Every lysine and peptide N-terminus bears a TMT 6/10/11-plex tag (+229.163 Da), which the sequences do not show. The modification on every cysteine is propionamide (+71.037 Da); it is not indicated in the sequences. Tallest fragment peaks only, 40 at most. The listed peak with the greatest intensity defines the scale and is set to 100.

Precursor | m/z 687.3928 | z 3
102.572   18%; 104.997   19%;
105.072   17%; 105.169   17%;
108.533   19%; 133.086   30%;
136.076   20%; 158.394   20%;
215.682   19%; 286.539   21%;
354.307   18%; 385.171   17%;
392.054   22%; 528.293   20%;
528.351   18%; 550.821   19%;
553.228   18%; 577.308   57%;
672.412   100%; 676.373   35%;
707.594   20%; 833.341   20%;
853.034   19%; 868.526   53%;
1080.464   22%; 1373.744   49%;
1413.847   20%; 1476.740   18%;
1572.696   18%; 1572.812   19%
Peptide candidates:
- VLTEPVQSTSLVGMLTR, probable
Explained intensity: 31%
Backbone bonds with an ion: 4 of 16
From protein: Protein phosphatase 1 regulatory subunit 21 (Ppp1r21, Q3TDD9)
Taxon: Mus musculus
Stretches of unproven order: V1-E4, P5-V6, Q7-L11, G13-R17
Labelled peaks:
ion	m/z
y5	577.308
b4	672.412
y6	676.373
b6	868.526

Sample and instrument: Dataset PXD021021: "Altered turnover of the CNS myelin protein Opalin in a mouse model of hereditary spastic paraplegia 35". Sample from Mus musculus. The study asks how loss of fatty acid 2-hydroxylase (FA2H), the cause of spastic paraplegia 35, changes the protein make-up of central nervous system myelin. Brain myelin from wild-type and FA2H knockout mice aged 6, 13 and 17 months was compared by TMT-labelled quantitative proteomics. Experimental condition: material: brain myelin; mixed conditions: wild type and FA2H knockout at 6, 13 and 17 months. Peptides were generated by digestion with trypsin. The instrument was LTQ Orbitrap Velos. Charge deconvolution was applied to those fragments whose charge was readable.